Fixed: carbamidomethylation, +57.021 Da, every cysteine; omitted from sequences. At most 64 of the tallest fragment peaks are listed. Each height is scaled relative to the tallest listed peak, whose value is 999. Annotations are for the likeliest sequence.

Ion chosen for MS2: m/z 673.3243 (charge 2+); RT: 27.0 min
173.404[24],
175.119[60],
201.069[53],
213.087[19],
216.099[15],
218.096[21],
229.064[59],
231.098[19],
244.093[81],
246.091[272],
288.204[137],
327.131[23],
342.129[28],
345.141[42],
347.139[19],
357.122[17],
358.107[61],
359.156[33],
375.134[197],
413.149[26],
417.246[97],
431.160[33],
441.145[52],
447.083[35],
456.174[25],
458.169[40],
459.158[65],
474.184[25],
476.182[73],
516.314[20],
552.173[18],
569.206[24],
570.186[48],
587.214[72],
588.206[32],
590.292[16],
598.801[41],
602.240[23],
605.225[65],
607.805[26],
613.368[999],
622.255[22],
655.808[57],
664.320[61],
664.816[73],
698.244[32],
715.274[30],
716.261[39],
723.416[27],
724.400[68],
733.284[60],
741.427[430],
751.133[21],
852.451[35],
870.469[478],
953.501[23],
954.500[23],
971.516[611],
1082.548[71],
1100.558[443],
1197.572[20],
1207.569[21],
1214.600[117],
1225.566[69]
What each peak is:
mz,ion
175.119,y1
288.204,y2
417.246,y3
516.314,y4
613.368,y5
741.427,y6
870.469,y7
971.516,y8
1100.558,y9
1214.600,y10
607.805,y10++
246.091,b2
375.134,b3
476.182,b4
605.225,b5
733.284,b6
723.416,y6-H2O
724.400,y6-NH3
852.451,y7-H2O
953.501,y8-H2O
1082.548,y9-H2O
1197.572,y10-NH3
598.801,y10-H2O++
229.064,b2-NH3
357.122,b3-H2O
358.107,b3-NH3
458.169,b4-H2O
459.158,b4-NH3
587.214,b5-H2O
715.274,b6-H2O
716.261,b6-NH3
218.096,a2
347.139,a3
664.320,parent-H2O++
664.816,parent-NH3++
213.087,internal-ET-H2O
216.099,internal-NE-CO
231.098,internal-ET
244.093,internal-NE
327.131,internal-NET-H2O
345.141,internal-NET
359.156,internal-TEQ
474.184,internal-NETE
954.500,y8-H2O isotope
Leading candidate: MNETEQPVEIR 99%
Formula: C55H92N16O21S | Calculated monoisotopic mass: 1344.6344 Da | Matched intensity: 89% | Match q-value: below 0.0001 | Protein: Uncharacterized protein (FEAC_18700, A0A0D8FTE0) | Precursor neutral mass: 1344.634 Da

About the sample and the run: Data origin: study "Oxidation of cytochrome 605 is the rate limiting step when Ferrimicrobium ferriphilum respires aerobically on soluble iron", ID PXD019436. The sample under study is from Ferrimicrobium acidiphilum DSM 19497. Sample details: strain: DSM 19497; material: cells. The digestion used trypsin. Acquisition: HCD on Orbitrap Fusion.